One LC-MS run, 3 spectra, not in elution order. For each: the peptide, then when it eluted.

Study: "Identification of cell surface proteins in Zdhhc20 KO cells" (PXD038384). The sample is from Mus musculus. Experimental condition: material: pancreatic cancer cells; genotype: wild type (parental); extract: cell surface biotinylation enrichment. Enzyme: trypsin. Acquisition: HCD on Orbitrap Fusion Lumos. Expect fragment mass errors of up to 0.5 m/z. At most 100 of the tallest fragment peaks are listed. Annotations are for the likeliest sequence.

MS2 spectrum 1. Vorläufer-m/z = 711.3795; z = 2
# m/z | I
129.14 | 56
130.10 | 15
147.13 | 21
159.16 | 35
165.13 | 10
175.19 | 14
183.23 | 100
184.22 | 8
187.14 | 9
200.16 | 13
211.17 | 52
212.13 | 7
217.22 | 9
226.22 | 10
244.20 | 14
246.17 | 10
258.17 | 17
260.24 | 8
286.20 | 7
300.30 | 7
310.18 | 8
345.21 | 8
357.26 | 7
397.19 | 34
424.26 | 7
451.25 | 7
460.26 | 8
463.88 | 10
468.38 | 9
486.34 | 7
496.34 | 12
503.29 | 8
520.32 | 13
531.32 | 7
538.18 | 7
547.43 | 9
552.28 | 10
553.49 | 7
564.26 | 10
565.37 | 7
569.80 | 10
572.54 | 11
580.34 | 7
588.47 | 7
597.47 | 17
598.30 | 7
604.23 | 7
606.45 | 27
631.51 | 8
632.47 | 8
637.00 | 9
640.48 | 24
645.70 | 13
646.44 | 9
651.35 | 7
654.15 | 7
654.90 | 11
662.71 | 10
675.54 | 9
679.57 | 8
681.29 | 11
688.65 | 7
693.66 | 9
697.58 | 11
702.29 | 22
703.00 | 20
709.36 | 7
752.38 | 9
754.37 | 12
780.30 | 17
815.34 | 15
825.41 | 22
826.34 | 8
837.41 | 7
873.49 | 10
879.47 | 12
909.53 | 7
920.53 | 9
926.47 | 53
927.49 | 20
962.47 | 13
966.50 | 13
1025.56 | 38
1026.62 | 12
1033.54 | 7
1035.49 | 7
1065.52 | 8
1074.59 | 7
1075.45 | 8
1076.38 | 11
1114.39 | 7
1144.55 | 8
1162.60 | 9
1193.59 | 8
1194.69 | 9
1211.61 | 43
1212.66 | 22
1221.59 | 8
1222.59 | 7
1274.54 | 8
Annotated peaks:
* 147.13 = y1 +K
* 246.17 = y2 +V
* 503.29 = y4 +QE
* 754.37 = y6 +NH
* 825.41 = y7 +A
* 926.47 = y8 +T
* 463.88 = y8^2
* 1025.56 = y9 +V
* 1211.61 = y10 +W
* 606.45 = y10^2
* 211.17 = b2 +PI
* 397.19 = b3 +W
* 496.34 = b4 +V
* 129.14 = y1-H2O
* 357.26 = y3-H2O
* 486.34 = y4-NH3
* 909.53 = y8-NH3
* 1193.59 = y10-H2O
* 651.35 = b6-NH3
* 183.23 = a2
* 468.38 = a4
* 597.47 = b5 or y10-H2O^2
* 702.29 = precursor-H2O^2
* 159.16 = immonium W
* 826.34 = y7 13C
* 927.49 = y8 13C
* 1026.62 = y9 13C
* 1212.66 = y10 13C
Candidates: {"PIWVTANHQEVK": "99%"}
Recorded at 21.3 min

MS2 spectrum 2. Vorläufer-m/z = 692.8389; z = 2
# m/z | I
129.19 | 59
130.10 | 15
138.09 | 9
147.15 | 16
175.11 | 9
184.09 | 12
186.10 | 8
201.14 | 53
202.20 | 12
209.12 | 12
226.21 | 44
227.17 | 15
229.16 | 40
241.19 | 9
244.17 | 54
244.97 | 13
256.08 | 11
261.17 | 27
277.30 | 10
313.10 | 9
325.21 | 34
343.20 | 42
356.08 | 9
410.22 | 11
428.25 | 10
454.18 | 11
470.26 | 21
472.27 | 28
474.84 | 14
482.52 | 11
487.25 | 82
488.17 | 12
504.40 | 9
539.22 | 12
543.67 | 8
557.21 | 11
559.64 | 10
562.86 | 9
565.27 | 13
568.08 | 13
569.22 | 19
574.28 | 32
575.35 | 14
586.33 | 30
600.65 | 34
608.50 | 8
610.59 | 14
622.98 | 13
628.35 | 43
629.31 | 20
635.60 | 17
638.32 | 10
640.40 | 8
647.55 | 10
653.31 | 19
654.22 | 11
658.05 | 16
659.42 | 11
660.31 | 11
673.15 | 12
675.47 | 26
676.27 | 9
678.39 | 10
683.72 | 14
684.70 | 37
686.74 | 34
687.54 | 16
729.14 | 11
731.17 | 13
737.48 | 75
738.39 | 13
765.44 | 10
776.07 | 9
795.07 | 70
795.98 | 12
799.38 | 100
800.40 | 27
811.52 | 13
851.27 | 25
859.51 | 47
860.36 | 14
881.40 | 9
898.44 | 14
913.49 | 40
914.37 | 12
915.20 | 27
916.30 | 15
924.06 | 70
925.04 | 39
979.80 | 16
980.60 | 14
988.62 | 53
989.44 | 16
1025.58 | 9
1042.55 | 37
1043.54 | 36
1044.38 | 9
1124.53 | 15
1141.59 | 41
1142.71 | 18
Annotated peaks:
* 147.15 = y1 +K
* 261.17 = y2 +N
* 487.25 = y4 +PE
* 574.28 = y5 +S
* 799.38 = y7 +PQ
* 913.49 = y8 +N
* 1042.55 = y9 +E
* 1141.59 = y10 +V
* 635.60 = y11^2 +K
* 244.17 = b2 +DK
* 343.20 = b3 +V
* 472.27 = b4 +E
* 586.33 = b5 +N
* 811.52 = b7 +PQ
* 898.44 = b8 +S
* 1124.53 = b10 +PE
* 129.19 = y1-H2O
* 470.26 = y4-NH3
* 226.21 = b2-H2O
* 325.21 = b3-H2O
* 454.18 = b4-H2O
* 569.22 = b5-NH3
* 881.40 = b8-NH3
* 488.17 = y4 13C
* 575.35 = y5 13C
* 800.40 = y7 13C
* 914.37 = y8 13C
* 1142.71 = y10 13C
Candidates: {"DKVENPQSPENK": "99%"}
Recorded at 7.2 min

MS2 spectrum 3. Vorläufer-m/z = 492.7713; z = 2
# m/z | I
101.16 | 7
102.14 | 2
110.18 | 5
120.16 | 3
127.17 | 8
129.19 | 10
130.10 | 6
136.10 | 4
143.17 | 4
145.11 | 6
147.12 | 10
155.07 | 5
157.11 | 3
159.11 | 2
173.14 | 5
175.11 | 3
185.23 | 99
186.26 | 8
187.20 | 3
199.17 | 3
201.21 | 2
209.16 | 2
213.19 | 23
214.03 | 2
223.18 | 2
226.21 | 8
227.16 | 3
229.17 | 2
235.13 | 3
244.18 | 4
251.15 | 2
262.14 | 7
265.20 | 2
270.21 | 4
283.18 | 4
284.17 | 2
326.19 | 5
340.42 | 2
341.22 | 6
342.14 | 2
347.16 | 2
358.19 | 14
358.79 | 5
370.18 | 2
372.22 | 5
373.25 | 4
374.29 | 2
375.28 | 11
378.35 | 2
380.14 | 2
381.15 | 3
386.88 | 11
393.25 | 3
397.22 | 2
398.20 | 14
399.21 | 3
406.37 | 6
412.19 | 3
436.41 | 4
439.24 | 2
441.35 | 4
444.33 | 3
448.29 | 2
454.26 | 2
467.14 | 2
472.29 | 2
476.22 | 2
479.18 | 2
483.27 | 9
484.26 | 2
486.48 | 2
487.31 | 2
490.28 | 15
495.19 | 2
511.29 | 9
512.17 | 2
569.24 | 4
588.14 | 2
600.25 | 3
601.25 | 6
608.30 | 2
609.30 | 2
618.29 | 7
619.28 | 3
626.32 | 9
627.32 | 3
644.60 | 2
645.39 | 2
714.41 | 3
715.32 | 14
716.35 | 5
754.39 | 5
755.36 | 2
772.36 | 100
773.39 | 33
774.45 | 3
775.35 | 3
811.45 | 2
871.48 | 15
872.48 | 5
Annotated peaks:
* 147.12 = y1 +K
* 262.14 = y2 +D
* 375.28 = y3 +L
* 490.28 = y4 +D
* 618.29 = y5 +Q
* 715.32 = y6 +P
* 772.36 = y7 +G
* 386.88 = y7^2
* 871.48 = y8 +V
* 213.19 = b2 +LV
* 270.21 = b3 +G
* 129.19 = y1-H2O
* 244.18 = y2-H2O
* 472.29 = y4-H2O
* 601.25 = y5-NH3
* 754.39 = y7-H2O
* 185.23 = a2
* 358.19 = y3-NH3 or y6^2
* 619.28 = y5 13C
* 716.35 = y6 13C
* 773.39 = y7 13C
* 872.48 = y8 13C
Candidates: {"LVGPQDLDK": "99%"}
Recorded at 20.0 min